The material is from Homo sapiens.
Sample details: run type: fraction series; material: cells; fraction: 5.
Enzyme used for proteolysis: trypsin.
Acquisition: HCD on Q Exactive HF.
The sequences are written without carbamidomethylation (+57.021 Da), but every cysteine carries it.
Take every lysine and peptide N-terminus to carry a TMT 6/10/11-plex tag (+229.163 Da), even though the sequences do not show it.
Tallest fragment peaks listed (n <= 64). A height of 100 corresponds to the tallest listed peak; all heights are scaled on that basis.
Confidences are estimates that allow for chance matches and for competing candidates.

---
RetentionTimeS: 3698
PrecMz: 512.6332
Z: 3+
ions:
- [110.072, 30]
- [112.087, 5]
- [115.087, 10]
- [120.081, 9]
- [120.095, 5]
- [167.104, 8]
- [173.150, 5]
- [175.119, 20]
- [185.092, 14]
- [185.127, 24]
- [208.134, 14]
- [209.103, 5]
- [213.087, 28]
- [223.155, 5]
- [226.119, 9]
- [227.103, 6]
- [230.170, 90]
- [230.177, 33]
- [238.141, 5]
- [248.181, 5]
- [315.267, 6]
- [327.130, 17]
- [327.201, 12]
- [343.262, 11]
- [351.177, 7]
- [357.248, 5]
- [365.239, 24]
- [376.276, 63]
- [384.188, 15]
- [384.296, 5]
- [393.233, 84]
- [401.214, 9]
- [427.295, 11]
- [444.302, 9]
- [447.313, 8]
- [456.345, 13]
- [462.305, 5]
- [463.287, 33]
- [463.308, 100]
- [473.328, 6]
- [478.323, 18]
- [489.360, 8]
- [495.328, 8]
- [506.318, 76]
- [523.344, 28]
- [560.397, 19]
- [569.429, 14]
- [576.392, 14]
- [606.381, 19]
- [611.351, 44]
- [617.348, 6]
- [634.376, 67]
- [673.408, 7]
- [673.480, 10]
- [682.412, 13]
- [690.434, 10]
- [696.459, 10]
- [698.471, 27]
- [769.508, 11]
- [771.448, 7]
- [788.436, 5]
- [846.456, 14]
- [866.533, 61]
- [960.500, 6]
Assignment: YLQPDNLSK
Reliability: 99%
PTMs: only the fixed ones; Calculated monoisotopic mass: 1534.8761 Da; Error: +1.1 ppm; Share of listed intensity explained: 53%; Bonds covered: 7 of 8; Observed mass: 1534.878 Da; Residues the ladder does not order: P4-D5
Assigned peaks: 376.276 is y1, 463.308 is y2, 576.392 is y3, 690.434 is y4, 393.233 is b1, 506.318 is b2, 634.376 is b3, 846.456 is b5, 960.500 is b6, 223.155 is y2-H2O^2+, 673.408 is y4-NH3, 788.436 is y5-NH3, 617.348 is b3-NH3, 365.239 is a1, 478.323 is a2, 606.381 is a3, 185.092 is PD-CO internal, 213.087 is PD internal, 226.119 is QP internal, 327.130 is PDN internal, 230.170 is whole tag